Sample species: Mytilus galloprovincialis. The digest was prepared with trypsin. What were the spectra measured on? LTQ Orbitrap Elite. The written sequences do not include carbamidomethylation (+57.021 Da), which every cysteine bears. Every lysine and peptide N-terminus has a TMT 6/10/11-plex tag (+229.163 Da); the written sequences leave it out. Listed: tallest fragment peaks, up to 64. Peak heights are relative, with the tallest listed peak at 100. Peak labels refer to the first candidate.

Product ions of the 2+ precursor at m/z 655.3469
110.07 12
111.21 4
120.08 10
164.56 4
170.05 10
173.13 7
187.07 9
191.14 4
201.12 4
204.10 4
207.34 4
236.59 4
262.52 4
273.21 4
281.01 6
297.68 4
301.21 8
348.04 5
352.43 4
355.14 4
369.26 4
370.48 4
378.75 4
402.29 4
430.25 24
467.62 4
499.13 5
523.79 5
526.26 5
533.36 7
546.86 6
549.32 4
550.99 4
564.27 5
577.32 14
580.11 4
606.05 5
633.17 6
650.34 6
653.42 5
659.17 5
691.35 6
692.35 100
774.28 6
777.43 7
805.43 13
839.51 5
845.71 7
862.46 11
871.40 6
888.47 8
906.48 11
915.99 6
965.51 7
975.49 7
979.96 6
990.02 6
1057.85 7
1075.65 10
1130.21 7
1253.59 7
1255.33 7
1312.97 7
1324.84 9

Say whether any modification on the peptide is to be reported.
No.

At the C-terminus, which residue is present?
Alanine, written A.

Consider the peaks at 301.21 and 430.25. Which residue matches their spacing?
A residue mass of 129.04, that of glutamate (E), matches the observed gap of 129.04.

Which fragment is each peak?
imm(F) = 120.08, internal-SL-CO = 173.13, y2-NH3 = 187.07, internal-SL = 201.12, y2 = 204.10, a1 = 273.21, b1 = 301.21, b2 = 430.25, a3 = 549.32, b3 = 577.32, b4 = 692.35, a5 = 777.43, b5 = 805.43, b6-H2O = 888.47, b6 = 906.48, b7-H2O = 975.49

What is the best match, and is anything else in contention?
1. AEFDLTSLNA (prob. 99%)

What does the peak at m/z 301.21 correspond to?
The annotation at m/z 301.21 is b1, which stands for the first residue (A), charge 1+.